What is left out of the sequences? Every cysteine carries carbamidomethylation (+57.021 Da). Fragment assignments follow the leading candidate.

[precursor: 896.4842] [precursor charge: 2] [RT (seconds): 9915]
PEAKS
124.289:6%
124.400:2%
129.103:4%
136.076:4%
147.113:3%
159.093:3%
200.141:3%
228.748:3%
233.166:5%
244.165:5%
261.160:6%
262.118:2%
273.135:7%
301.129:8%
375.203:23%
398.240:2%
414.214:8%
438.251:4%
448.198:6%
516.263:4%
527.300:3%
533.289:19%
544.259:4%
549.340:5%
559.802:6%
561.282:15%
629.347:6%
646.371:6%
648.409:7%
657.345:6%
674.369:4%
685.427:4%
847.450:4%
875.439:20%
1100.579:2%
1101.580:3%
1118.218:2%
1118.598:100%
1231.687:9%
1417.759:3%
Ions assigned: 1118.598 -> y_10, 375.203 -> b_3, 533.289 -> a_4, 561.282 -> b_4, 1231.687 -> y_11, 414.214 -> NWI internal, 301.129 -> NW internal, 273.135 -> NW-28 internal, 261.160 -> b_2, 448.198 -> FNW internal, 657.345 -> b_5-17, 646.371 -> a_5, 559.802 -> y_10^2, 244.165 -> y_2, 233.166 -> a_2, 544.259 -> b_4-17, 129.103 -> y_1-18, 674.369 -> b_5, 438.251 -> y_4, 159.093 -> Imm-W, 1101.580 -> y_10-17, 147.113 -> y_1, 1417.759 -> y_12, 262.118 -> FN internal, 1100.579 -> y_10-18
Potential peptides:
  LFNWIPQNDLLGHPK (confidence 99%)
Mods: none | Formula: C85H126N22O21 | Matched intensity: 78% | Backbone bonds with an ion: 7 of 14 | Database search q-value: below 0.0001 | From protein: UDP-glucuronosyltransferase 2A3 (Ugt2a3, Q8BWQ1) | Location: 353-367 | Species: Mus musculus | Measured neutral mass: 1790.954 Da

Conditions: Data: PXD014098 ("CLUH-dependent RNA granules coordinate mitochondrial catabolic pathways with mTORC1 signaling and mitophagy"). The sample was obtained from Mus musculus. Digestion of the proteins employed trypsin. Fragmentation: HCD; instrument: Q Exactive.